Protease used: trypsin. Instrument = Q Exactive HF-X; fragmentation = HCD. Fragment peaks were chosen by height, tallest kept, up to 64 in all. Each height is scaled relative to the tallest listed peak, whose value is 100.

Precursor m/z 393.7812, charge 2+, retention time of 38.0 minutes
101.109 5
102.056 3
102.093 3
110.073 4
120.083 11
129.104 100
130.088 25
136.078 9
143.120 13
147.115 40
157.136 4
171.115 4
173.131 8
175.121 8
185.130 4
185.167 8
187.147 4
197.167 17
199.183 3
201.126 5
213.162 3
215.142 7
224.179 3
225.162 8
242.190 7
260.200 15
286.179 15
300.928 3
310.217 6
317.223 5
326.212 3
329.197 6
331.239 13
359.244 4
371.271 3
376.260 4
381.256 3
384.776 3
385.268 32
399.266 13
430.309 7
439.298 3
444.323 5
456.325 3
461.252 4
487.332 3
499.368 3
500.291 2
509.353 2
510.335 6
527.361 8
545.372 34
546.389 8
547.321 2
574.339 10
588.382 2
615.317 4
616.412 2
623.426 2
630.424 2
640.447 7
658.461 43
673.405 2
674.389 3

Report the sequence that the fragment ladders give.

Taking the precursor at m/z 393.7812 with its charge of 2+, we get a neutral mass of 785.548 Da.

Reading the y ions from the C-terminus, with water plus a proton (19.018) as the start:
y1 147.115: +128.097 = K
y2 260.200: +113.085 = L/I
y3 331.239: +71.039 = A
y4 444.323: +113.084 = L/I
y5 545.372: +101.049 = T
y6 658.461: +113.089 = L/I
Difference between MH+ and the last y ion: 128.09 = K

In the b series, reading runs from the N-terminus and begins at a proton (1.007):
b2 242.190: +241.183 = a gap that could be K + L/I
b4 456.325: +214.135 = a gap that could be L/I + T
b5 527.361: +71.036 = A
b6 640.447: +113.086 = L/I
Last b -> MH+ - H2O (whole peptide): 128.10 = K

With a calculated mass of 785.537 Da, KLTLALK is the matched peptide. The masses do not tell L from I, so that choice is not read from the ladders.

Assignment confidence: confident
Peaks accounted for:
mz,ion
129.104,y1-18
658.461,y6
147.115,y1
545.372,y5
385.268,precursor-17(2+)
130.088,y1-17
286.179,TLA internal
260.200,y2
331.239,y3
399.266,LTLA internal
527.361,b5
225.162,b2-17
215.142,LT internal
242.190,b2
640.447,b6
510.335,b5-17
444.323,y4
101.109,a1
185.130,LA internal
187.147,LT-28 internal
157.136,LA-28 internal
224.179,b2-18
456.325,b4
384.776,precursor-18(2+)
439.298,b4-17
326.212,b3-17
499.368,a5
509.353,b5-18
623.426,b6-17